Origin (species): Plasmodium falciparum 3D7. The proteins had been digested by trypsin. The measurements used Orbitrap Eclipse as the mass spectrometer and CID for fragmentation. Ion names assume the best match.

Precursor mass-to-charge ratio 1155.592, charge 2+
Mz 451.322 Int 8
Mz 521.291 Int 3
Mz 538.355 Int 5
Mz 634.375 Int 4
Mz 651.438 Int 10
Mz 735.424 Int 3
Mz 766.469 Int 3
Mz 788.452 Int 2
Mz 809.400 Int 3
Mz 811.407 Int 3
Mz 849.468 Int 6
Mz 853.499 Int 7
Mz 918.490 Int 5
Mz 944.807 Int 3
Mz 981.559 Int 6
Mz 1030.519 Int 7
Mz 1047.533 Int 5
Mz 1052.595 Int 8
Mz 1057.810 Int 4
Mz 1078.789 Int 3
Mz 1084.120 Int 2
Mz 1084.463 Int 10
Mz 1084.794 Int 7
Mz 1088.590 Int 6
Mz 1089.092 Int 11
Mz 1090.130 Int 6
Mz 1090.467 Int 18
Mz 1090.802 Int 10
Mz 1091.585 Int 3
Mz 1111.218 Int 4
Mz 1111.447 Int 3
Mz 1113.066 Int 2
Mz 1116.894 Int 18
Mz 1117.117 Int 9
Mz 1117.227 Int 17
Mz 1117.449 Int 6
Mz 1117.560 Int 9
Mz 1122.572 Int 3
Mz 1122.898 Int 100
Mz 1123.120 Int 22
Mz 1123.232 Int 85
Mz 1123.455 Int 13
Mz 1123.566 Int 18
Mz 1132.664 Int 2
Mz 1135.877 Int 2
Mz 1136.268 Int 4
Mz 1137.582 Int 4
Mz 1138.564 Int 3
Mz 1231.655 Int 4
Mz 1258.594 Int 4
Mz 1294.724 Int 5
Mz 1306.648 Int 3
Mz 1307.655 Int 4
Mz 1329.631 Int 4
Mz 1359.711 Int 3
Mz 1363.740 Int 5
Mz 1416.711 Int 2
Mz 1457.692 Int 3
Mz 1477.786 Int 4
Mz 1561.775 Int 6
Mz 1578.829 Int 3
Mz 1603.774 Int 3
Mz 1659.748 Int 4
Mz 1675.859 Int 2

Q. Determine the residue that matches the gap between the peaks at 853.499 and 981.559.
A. Gap 128.060: glutamine (Q), residue mass 128.059.

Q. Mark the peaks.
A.
ion	m/z
y(1)	451.322
y(2)	538.355
y(3)	651.438
y(4)	766.469
y(5)	853.499
y(6)	981.559
y(7)	1052.595
y(9)	1294.724
b(2)	521.291
b(3)	634.375
b(4)	735.424
b(5)	849.468
b(8)	1258.594
b(9)	1329.631
b(10)	1457.692
b(12)	1659.748
y(10)-H3PO4	1363.740
y(11)-H3PO4	1477.786
y(12)-H3PO4	1578.829
b(6)-H3PO4	918.490
b(7)-H3PO4	1047.533
b(9)-H3PO4	1231.655
b(10)-H3PO4	1359.711
b(12)-H3PO4	1561.775

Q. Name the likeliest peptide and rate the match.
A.
#1 [TMTpro]-SELTNS[Phospho]ELAQSDLSK[TMTpro] (prob. 99%)

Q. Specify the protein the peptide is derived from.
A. Protein phosphatase PPM12, putative (PF3D7_0704800, Q8IC22), residues 469 to 483.